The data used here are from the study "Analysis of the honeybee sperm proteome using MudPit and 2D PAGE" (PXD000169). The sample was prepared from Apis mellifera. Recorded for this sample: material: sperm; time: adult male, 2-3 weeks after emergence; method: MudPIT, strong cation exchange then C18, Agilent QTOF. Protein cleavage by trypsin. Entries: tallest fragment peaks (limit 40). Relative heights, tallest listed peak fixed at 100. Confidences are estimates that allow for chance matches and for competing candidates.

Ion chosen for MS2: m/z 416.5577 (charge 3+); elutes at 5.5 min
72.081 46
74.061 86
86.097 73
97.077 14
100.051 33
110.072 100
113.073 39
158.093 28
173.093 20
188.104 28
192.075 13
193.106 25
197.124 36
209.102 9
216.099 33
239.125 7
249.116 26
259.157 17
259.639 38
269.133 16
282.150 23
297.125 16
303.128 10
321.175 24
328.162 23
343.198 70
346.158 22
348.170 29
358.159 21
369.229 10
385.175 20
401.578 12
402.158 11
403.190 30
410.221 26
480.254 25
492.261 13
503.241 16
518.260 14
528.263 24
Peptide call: AHHTVLATGGAGR
Est. probability: 55%
Peak annotations: Imm-V = 72.081 | Imm-T = 74.061 | Imm-L/I = 86.097 | Imm-H = 110.072 | y1-NH3 = 158.093 | internal-AT = 173.093 | b2 = 209.102 | internal-TGG = 216.099 | y6^2 = 259.639 | b6-H2O^2 = 321.175 | b3-H2O = 328.162 | y8-NH3^2 = 343.198 | b3 = 346.158 | y6 = 518.260 | b5-H2O = 528.263